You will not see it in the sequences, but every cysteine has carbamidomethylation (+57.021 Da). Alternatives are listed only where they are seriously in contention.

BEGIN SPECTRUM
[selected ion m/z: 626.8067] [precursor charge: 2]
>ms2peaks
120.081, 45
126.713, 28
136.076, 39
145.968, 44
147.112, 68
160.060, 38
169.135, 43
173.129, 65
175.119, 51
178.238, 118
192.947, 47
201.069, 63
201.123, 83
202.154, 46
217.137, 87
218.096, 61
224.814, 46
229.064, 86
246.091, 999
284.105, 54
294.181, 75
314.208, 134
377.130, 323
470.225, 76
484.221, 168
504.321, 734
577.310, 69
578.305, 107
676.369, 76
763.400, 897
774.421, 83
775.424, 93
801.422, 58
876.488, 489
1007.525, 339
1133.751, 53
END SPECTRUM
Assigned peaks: 147.112: y1+ +K | 294.181: y2+ +F | 504.321: y4+ +PL | 676.369: y6+ +GD | 763.400: y7+ +S | 876.488: y8+ +I | 1007.525: y9+ +M | 246.091: b2+ +MN | 377.130: b3+ +M | 229.064: b2-NH3+ | 218.096: a2+ | 173.129: internal IS-CO | 201.123: internal IS | 120.081: imm. F
Potential peptides: {"MNMISGDPLFK": "99%"}
PTMs: none | Mass error: -0.3 ppm | Bonds covered: 7 of 10 | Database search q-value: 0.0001 | Measured neutral mass: 1251.599 Da

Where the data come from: The study's record names Spodoptera frugiperda and Trichoplusia ni. The sample: strain: High Five; material: cells; extract: tryptic peptides, high pH reversed-phase prefractionated; method: MaxQuant Andromeda peak list, HCD FTMS. Digestion: trypsin. The software merged each recognised isotope cluster into one peak at charge 1.